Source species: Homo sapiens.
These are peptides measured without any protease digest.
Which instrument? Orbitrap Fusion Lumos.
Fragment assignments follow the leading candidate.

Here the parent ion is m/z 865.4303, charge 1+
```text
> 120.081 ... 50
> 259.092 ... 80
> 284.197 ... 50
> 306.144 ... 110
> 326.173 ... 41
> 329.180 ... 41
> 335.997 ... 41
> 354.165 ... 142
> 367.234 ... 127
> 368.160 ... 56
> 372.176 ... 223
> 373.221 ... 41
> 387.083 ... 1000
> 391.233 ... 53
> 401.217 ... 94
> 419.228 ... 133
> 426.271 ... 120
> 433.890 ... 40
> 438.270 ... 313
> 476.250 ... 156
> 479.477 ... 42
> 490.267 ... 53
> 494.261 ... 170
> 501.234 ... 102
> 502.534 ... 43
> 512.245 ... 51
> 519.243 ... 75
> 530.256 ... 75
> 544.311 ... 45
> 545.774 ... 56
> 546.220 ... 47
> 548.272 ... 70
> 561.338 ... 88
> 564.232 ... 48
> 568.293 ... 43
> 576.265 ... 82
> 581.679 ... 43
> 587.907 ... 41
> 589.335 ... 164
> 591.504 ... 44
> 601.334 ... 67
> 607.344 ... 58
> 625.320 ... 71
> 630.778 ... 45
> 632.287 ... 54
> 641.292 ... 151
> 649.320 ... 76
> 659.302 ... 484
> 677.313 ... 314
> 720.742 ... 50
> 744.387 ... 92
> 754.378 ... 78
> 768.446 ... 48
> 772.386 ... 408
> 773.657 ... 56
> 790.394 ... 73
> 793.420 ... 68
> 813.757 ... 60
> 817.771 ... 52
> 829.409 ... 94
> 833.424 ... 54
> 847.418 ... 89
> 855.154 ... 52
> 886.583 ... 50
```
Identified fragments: 659.302 = b6-H2O; 772.386 = b7-H2O; 677.313 = b6; 372.176 = b3; 494.261 = y5; 589.335 = y6-H2O; 476.250 = y5-H2O; 419.228 = int(IFGT); 306.144 = int(FGT); 501.234 = b4-H2O; 847.418 = parent-H2O; 576.265 = b5; 259.092 = b2; 649.320 = a6; 519.243 = b4; 790.394 = b7; 548.272 = a5; 607.344 = y6; 120.081 = Imm-F; 329.180 = y4-H2O
Peptide matches:
  EEIFGTIG: high
Modified residues: none
Theoretical neutral mass: 864.4229 Da
Share of listed intensity explained: 43%
Cleavages seen: 6 of 7
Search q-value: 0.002
From protein: Protein arginine N-methyltransferase 1 (PRMT1, Q99873)
Location: 329-336
Observed mass: 864.423 Da